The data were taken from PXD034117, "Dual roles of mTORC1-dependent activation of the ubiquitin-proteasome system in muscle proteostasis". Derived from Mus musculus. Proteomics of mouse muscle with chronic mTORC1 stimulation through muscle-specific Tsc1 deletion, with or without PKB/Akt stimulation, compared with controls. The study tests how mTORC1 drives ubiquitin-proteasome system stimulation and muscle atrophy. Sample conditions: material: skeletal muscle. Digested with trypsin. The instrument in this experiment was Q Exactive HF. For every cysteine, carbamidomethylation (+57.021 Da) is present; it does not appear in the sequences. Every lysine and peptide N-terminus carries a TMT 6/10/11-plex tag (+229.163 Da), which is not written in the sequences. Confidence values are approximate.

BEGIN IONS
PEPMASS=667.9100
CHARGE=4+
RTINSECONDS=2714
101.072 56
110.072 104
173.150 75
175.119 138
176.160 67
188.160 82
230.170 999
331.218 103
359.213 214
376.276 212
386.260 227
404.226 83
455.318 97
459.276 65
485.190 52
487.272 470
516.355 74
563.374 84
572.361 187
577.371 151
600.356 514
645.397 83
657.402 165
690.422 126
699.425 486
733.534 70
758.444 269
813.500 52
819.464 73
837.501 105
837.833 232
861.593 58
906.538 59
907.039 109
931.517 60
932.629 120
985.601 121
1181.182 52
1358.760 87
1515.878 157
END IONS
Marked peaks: 230.170 -> intact tag | 600.356 -> b3+ | 699.425 -> b4+ | 487.272 -> b2+ | 758.444 -> y9++ | 359.213 -> b1+ | 376.276 -> y1+ | 572.361 -> a3+ | 657.402 -> y11+++ | 1515.878 -> y9+ | 577.371 -> b6++ | 690.422 -> b8++ | 985.601 -> y11++ | 932.629 -> y4+ | 331.218 -> a1+ | 455.318 -> internal-PK | 645.397 -> y7++ | 516.355 -> y5++ | 819.464 -> b10++ | 733.534 -> y2+ | 459.276 -> a2+ | 861.593 -> y3+ | 101.072 -> Q immonium | 485.190 -> internal-PEEE
Assignment: EQIVPKPEEEVAQKK
Confidence in the match: 99%
PTMs: only the fixed ones
Elemental formula: C109[13C]16H210N24[15N]4O34
Intensity explained: 75%
Cleavages seen: 11 of 14
Order taken from the database: P5-K6, P7-E8